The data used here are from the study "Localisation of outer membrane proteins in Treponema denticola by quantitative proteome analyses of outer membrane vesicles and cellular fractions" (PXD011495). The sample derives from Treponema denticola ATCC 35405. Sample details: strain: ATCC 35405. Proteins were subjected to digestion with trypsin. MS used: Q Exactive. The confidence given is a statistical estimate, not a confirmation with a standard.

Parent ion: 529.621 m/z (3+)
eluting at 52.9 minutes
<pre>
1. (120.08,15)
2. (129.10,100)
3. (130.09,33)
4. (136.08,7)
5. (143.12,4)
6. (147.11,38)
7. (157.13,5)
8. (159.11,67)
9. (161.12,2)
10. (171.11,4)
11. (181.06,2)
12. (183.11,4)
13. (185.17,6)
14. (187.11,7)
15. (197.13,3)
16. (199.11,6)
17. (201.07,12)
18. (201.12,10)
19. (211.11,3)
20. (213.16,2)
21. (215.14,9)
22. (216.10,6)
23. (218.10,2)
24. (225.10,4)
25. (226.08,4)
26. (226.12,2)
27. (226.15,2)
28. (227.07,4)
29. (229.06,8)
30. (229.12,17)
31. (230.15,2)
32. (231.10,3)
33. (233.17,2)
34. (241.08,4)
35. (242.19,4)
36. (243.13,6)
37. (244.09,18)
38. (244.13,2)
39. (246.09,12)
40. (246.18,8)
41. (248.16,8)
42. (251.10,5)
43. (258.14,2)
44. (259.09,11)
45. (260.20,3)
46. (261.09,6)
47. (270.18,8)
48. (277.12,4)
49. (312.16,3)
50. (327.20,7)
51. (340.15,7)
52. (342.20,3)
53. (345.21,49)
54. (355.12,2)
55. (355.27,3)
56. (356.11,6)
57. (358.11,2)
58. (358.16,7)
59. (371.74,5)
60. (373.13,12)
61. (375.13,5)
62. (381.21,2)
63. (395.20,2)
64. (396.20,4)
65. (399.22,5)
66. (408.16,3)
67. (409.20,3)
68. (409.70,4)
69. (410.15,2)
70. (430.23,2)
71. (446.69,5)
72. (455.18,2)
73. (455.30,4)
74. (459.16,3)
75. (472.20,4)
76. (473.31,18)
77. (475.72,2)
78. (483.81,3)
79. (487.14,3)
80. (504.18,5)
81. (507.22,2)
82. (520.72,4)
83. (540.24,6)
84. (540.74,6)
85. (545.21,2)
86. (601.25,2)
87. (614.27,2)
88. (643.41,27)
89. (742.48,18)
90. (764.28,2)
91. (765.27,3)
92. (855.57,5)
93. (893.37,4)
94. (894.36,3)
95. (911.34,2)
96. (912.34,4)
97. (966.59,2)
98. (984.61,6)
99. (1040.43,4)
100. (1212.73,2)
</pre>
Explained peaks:
- 129.10: y1-H2O
- 130.09: y1-NH3
- 147.11: y1
- 218.10: a2
- 229.06: b2-NH3
- 230.15: y2-H2O
- 246.09: b2
- 248.16: y2
- 270.18: IVG internal
- 327.20: y3-H2O
- 340.15: EEV-H2O internal
- 342.20: VEI internal
- 345.21: y3
- 355.12: NEE-H2O internal
- 358.11: b3-NH3
- 358.16: EEV internal
- 371.74: y7 2+
- 373.13: NEE internal
- 375.13: b3
- 399.22: EIVG internal
- 455.30: y4-H2O
- 472.20: NEEV internal
- 473.31: y4
- 483.81: y9-H2O 2+
- 504.18: b4
- 643.41: y6
- 742.48: y7
- 855.57: y8
- 966.59: y9-H2O
- 984.61: y9
- 1212.73: y11
Matches:
1. MNEEVEIVGIKPTK, 99%
PTMs: none
Molecular formula: C69H119N17O23S
Theoretical neutral mass: 1585.8385 Da
Matched intensity: 52%
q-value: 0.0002
Source protein: Elongation factor Tu (tuf, Q73PN3)
Location: 240-253
Protein's organism: Treponema denticola
Order not shown by the fragments: M1-N2, G9-I10